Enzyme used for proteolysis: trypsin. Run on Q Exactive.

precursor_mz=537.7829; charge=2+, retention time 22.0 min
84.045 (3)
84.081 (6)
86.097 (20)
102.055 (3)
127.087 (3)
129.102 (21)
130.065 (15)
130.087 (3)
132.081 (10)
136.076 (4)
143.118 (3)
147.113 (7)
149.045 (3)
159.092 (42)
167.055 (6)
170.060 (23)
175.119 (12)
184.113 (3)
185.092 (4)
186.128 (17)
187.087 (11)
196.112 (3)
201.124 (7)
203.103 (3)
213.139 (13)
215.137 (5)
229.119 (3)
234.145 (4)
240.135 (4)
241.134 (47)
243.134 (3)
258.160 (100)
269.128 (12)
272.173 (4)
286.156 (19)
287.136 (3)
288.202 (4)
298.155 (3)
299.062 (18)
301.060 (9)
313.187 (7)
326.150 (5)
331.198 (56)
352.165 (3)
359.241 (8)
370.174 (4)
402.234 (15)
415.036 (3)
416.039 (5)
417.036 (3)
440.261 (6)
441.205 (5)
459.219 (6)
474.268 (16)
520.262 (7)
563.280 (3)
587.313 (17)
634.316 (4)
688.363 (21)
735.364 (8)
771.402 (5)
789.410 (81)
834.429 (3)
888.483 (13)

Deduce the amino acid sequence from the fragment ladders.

The precursor ion (m/z 537.7829, charge 2+) has a neutral mass of 1073.551 Da.

The y series goes from the C-terminus, and its starting value is water plus a proton (19.018):
y1 147.113: +128.095 = K
y2 234.145: +87.032 = S
y3 331.198: +97.053 = P
y4 402.234: +71.036 = A
y6 587.313: +185.079 = tentatively A + N, or G + Q, order unknown
y7 688.363: +101.050 = T
y8 789.410: +101.047 = T
y9 888.483: +99.073 = V
Going from the last y ion to the whole peptide (MH+): 186.08 = W

So far the sequence reads WVTT(185.079 Da)APSK, with masses in place of the unread parts.

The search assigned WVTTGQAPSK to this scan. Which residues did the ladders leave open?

Gap 185.079 -> GQ (185.080)
Calculated mass 1073.551 Da; observed 1073.551 Da.

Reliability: confident
Annotation:
258.160 a2
789.410 y8
331.198 y3
159.092 Imm-W
129.102 y1-H2O
688.363 y7
286.156 b2
587.313 y6
402.234 y4
888.483 y9
147.113 y1
313.187 y3-H2O
201.124 VT internal
84.081 Imm-K-NH3
771.402 y8-H2O
234.145 y2
185.092 PS internal
130.087 y1-NH3
203.103 TT internal
287.136 TGQ internal
84.045 Imm-Q-NH3